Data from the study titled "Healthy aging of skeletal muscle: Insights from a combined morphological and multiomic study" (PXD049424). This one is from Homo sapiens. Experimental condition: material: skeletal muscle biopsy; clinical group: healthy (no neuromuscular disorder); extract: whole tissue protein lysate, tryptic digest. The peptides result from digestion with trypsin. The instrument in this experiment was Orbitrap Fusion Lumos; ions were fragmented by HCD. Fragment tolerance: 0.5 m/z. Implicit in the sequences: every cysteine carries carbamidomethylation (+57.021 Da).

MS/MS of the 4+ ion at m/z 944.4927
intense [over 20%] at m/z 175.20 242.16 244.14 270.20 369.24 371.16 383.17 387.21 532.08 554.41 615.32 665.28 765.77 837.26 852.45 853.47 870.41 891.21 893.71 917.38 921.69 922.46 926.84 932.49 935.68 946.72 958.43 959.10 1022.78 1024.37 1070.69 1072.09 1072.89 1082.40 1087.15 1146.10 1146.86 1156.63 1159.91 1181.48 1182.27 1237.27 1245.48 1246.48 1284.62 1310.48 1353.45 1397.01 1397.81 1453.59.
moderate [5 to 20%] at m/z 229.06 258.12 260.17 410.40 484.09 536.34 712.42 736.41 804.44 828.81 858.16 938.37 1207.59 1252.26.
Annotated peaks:
175.20: y1
260.17: a3
270.20: b3-H2O
369.24: b4-H2O
387.21: b4
536.34: y4-H2O
554.41: y4
837.26: y13(2+)
852.45: b8-H2O
853.47: b8-NH3
870.41: b8
893.71: y14(2+)
932.49: y7
1022.78: y16(2+)
1070.69: b10
1072.09: y17(2+)
1156.63: y9
1181.48: y19(2+)
1237.27: b22-H2O(2+)
1245.48: y20(2+)
1284.62: y10
1310.48: b23(2+)
1353.45: y22(2+)
1397.01: y23(2+)
1397.81: y11
1453.59: y24(2+)
First choice: LSSVIQELLSSEQAFVEELQFLQSHHLQHLER
Posterior probability: 99%
Competing matches: none
PTMs: none
Precursor mass error: +1.1 ppm
Bonds covered: 16 of 31
Source protein: Obscurin (OBSCN, Q5VST9)
Organism: Homo sapiens
Observed mass: 3773.942 Da